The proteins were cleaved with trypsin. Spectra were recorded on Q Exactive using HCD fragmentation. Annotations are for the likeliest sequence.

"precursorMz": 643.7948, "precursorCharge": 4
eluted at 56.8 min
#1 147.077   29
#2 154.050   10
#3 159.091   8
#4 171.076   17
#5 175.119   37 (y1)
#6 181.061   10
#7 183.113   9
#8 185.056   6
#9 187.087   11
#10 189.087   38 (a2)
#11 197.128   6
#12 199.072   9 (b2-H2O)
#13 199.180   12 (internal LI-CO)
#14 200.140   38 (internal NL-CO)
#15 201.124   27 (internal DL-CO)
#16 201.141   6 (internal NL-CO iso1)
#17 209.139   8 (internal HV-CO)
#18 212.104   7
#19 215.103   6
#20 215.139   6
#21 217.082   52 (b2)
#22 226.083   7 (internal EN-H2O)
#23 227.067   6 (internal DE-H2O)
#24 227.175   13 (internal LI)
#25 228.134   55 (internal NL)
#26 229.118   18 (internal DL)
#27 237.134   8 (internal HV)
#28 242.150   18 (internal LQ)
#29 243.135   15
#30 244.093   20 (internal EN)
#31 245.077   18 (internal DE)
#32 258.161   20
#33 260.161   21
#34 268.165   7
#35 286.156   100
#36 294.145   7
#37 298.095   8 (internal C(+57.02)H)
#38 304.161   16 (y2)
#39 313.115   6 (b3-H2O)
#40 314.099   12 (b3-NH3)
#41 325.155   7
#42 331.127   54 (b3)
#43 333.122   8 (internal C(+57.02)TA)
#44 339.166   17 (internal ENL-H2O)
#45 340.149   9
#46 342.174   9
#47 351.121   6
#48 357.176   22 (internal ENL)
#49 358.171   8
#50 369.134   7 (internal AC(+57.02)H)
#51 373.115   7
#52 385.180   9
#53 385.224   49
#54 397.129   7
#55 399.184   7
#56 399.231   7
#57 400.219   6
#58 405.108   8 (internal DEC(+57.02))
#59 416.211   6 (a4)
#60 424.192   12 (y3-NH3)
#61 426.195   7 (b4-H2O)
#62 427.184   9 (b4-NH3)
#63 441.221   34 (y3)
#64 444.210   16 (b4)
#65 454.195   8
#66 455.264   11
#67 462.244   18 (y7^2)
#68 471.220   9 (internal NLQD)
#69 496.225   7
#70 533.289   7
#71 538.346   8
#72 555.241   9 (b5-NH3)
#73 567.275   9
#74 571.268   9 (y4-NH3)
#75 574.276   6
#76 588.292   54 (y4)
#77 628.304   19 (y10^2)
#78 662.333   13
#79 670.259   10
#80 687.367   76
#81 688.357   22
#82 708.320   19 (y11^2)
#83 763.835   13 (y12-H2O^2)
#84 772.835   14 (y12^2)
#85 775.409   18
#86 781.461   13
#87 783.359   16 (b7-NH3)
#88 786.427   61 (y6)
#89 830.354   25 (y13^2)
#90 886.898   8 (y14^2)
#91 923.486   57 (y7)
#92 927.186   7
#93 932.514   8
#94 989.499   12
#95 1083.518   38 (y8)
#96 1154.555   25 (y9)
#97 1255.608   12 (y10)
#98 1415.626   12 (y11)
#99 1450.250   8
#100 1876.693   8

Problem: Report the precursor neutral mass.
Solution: 2571.150 Da; that is (m/z − 1.00728) times 4.

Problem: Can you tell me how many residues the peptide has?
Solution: Residues: 21.

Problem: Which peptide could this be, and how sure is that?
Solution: SENLQDLIDEC(+57.02)TAC(+57.02)HVVFHER
P(correct): 99%
Close rivals: none

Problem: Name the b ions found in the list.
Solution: b2, b3 and b4.

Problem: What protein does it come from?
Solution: calcium/calmodulin-dependent protein kinase (MMYC01_200545, A0A175WH35), residues 217 to 237.

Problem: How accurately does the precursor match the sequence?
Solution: We calculate m/z 643.7943, so the error is +0.7 ppm.

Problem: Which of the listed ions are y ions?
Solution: y1, y2, y3, y4, y6, y7, y8, y9, y10, y11, y12, y13 and y14.